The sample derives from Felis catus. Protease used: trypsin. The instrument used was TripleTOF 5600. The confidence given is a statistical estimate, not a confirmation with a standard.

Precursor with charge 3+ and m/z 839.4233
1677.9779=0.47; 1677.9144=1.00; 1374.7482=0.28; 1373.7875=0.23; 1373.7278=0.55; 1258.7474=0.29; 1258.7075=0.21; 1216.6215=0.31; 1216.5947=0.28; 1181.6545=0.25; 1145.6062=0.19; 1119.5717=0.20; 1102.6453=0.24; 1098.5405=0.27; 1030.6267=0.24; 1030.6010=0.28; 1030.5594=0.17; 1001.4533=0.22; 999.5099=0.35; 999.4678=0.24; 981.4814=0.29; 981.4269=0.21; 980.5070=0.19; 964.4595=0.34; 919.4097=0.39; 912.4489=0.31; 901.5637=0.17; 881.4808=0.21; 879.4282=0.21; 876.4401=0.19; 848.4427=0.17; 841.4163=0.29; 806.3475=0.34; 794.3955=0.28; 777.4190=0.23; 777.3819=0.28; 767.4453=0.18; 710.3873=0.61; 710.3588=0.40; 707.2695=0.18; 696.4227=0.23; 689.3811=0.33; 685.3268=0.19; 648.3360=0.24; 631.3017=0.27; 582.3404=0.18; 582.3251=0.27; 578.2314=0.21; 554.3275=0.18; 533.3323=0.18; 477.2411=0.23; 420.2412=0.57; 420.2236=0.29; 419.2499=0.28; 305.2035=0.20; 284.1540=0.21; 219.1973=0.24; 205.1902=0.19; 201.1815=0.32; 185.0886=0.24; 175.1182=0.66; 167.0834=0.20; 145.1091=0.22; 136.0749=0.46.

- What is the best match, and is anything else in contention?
    (itraq8)-NYQMASITSPSLIVEC(cam)GGER: 0.99

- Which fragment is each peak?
  y1: 175.12
y5: 578.23
y6: 707.27
y7: 806.35
y11: 1216.59
b1: 419.25
b2: 582.33
b3: 710.39
b4: 841.42
b5: 912.45
b6: 999.47
y15-17(2+): 794.40
b6-18: 981.48
a2: 554.33
imm Y: 136.07